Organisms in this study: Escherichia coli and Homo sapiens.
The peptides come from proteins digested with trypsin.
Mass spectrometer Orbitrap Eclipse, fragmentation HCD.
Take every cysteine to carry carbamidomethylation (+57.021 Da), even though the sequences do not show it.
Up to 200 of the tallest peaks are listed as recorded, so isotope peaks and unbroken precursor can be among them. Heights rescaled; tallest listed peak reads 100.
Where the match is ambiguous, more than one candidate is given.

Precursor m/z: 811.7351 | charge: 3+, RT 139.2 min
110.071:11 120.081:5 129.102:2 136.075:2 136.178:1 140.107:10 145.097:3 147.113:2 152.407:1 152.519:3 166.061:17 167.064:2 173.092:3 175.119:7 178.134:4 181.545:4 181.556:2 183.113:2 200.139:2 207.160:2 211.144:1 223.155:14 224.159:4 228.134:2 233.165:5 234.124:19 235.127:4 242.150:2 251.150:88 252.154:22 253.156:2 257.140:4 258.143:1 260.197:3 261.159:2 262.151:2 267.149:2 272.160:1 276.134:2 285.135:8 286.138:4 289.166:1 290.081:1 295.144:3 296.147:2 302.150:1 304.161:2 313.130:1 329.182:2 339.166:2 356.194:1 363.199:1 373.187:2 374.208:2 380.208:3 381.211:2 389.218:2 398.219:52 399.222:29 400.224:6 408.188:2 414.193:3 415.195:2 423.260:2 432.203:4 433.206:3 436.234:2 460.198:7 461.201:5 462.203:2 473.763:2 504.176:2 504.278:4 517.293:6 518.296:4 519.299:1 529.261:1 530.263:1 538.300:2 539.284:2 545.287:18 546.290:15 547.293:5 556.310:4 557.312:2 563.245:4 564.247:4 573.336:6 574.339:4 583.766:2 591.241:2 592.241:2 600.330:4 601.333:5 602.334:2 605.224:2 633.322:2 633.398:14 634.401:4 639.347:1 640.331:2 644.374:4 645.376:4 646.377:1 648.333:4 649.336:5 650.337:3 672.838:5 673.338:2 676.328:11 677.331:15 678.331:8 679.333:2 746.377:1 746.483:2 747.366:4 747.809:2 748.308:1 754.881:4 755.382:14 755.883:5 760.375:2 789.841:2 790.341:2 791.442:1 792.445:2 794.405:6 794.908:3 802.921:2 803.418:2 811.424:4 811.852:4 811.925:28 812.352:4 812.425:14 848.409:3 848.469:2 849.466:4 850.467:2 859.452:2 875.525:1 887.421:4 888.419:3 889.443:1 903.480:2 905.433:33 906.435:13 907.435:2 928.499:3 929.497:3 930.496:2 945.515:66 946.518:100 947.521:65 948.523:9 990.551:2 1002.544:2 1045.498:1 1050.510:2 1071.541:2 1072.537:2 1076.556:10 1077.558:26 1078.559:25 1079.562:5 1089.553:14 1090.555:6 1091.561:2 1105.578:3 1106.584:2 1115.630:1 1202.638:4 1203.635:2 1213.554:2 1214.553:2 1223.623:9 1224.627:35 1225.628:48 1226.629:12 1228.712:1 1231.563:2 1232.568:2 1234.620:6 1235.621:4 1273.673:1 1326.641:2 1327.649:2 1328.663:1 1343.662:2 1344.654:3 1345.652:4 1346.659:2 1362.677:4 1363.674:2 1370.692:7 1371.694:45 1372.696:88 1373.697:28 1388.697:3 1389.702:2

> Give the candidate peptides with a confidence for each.
1. QVQSLTCEVDALK[+56.0262]GTNESLER, fairly confident

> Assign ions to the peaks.
y1 (175.119) | a2 (200.139) | b2 (228.134) | y2 (304.161) | b3-17 (339.166) | b3 (356.194) | y4 (504.278) | b5-18 (538.300) | b5-17 (539.284) | y9^2 (545.287) | b5 (556.310) | b5+i (557.312) | y5 (633.322) | b6-18 (639.347) | b6-17 (640.331) | y6 (747.366) | y7 (848.409) | y8-18 (887.421) | y8-18+i (888.419) | y8 (905.433) | y8+i (906.435) | y8+2i (907.435) | b9 (1045.498) | y9-18 (1071.541) | y9-17 (1072.537) | y9 (1089.553) | y9+i (1090.555) | y9+2i (1091.561) | y10 (1202.638) | y10+i (1203.635) | b11-18 (1213.554) | b11-18+i (1214.553) | b11 (1231.563) | b11+i (1232.568) | y11 (1273.673) | b12-18 (1326.641) | b12-18+i (1327.649) | b12-18+2i (1328.663) | b12 (1344.654) | b12+i (1345.652) | b12+2i (1346.659) | y12-18 (1370.692) | y12 (1388.697) | y12+i (1389.702)

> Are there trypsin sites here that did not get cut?
Zero missed sites.

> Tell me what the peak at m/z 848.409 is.
m/z 848.409 is y7: the last 7 residues (TNESLER), charge 1+.

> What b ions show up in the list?
b2, b3, b5, b9, b11 and b12.

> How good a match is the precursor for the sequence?
The theoretical m/z is 811.7357, which gives an error of -0.8 ppm.